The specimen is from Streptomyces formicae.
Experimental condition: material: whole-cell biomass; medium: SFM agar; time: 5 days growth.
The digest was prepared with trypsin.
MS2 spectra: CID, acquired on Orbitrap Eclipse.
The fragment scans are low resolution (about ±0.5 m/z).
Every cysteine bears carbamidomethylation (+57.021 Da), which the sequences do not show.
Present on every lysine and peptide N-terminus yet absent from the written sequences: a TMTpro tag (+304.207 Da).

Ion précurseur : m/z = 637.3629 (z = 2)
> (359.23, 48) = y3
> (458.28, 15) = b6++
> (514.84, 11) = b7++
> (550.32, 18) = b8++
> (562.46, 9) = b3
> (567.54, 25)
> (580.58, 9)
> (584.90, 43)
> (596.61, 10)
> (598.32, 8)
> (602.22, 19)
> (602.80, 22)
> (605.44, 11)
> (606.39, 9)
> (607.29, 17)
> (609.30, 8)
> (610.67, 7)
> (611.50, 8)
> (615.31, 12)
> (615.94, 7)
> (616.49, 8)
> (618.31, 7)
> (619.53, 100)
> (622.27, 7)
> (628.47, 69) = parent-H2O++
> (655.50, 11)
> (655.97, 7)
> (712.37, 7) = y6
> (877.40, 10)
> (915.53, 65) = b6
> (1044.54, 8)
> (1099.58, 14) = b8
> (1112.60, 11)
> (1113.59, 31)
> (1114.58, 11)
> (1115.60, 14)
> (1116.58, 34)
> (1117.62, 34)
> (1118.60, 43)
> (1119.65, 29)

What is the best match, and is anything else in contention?
GSLHTDIAR
Estimated confidence: very likely

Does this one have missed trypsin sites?
Missed cleavages: none.

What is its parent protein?
Putative dipeptidase (KY5_3220c, A0A291Q9J8), residues 46 to 54.

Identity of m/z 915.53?
You are looking at b6 at m/z 915.53, which corresponds to the first 6 residues (GSLHTD), charge 1+.